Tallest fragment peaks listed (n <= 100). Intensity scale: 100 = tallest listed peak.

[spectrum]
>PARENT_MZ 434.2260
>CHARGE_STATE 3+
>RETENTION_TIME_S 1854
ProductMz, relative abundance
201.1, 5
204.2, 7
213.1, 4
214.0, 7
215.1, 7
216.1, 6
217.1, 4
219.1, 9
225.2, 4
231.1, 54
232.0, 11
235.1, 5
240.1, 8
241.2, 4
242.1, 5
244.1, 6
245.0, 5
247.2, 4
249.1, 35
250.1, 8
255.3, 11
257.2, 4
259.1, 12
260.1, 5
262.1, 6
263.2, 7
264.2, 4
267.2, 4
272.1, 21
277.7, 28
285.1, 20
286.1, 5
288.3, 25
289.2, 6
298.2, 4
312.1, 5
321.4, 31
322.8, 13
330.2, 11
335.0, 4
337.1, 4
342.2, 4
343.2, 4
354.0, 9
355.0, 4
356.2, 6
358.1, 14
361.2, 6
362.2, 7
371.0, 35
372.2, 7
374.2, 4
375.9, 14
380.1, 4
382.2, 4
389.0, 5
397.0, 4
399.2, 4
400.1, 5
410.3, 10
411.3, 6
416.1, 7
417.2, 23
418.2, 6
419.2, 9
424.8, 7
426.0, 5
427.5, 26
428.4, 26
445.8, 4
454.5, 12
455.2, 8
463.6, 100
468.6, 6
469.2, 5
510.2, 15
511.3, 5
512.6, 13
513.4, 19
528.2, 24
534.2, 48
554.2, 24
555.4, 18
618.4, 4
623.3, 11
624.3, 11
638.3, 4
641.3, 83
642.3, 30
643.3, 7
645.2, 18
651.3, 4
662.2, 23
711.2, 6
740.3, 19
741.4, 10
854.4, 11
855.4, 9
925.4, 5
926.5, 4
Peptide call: EFVANVSHELR
Conf.: very strong
Other possibilities: none close
Calculated mass: 1299.6571 Da
Precursor error: -0.8 ppm
Bonds covered: 8 of 10
Residues whose order the peaks leave open: E1-F2, L10-R11
Peak assignments:
* 463.6 = y8²⁺
* 641.3 = y5
* 249.1 = a2
* 371.0 = y6²⁺
* 321.4 = y5²⁺
* 277.7 = y4²⁺
* 288.3 = y2
* 554.2 = y4
* 417.2 = y3
* 272.1 = b5-H2O²⁺
* 740.3 = y6
* 358.1 = b3-H2O
* 512.6 = y9²⁺
* 854.4 = y7
* 623.3 = y5-H2O
* 741.4 = y6+i
* 418.2 = y3+i
* 400.1 = y3-NH3
* 925.4 = y8
* 399.2 = y3-H2O

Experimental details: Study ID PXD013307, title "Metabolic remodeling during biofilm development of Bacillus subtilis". The origin of the sample is Bacillus subtilis subsp. subtilis NCIB 3610 = ATCC 6051 = DSM 10. Proteins were proteolysed with trypsin. Method used for fragmentation: HCD. Fragment m/z values are accurate only to about 0.5.